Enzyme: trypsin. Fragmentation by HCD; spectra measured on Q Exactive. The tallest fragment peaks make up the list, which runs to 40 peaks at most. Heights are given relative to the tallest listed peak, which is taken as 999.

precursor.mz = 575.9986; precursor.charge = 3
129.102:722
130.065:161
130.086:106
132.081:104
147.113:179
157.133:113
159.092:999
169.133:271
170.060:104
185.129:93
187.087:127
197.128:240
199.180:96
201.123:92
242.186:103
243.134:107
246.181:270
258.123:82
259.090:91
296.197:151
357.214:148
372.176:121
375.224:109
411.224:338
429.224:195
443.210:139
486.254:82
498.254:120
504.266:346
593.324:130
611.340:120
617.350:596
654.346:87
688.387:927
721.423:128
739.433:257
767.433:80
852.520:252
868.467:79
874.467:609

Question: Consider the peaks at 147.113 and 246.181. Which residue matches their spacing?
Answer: The two peaks differ by 99.068; this matches valine (V), residue mass 99.068.

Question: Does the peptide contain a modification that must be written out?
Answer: None.

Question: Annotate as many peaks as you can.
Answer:
  147.113 y(1)
  246.181 y(2)
  375.224 y(3)
  504.266 y(4)
  617.350 y(5)
  688.387 y(6)
  874.467 y(7)
  242.186 b(2)
  739.433 b(7)
  852.520 b(8)
  129.102 y(1)-H2O
  130.086 y(1)-NH3
  357.214 y(3)-H2O
  486.254 y(4)-H2O
  429.224 y(7)-NH3++
  721.423 b(7)-H2O
  157.133 internal AL-CO
  169.133 internal PV-CO
  185.129 internal AL
  197.128 internal PV
  201.123 internal SL
  243.134 internal LE
  258.123 internal WA
  259.090 internal EE
  296.197 internal PVV
  372.176 internal LEE
  411.224 internal PVVD
  443.210 internal ALEE
  498.254 internal PVVDS
  611.340 internal PVVDSL
  159.092 W immonium

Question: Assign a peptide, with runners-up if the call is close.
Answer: IKPVVDSLWALEEVK
Estimated probability: 99%

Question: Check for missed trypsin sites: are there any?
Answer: Missed cleavages: none.

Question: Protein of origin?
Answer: Synaptic vesicle membrane protein VAT-1 homolog-like (Vat1l, Q80TB8), residues 345 to 359; it is shared, with other genes numbering 1.

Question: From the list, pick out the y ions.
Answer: y1, y2, y3, y4, y5, y6 and y7.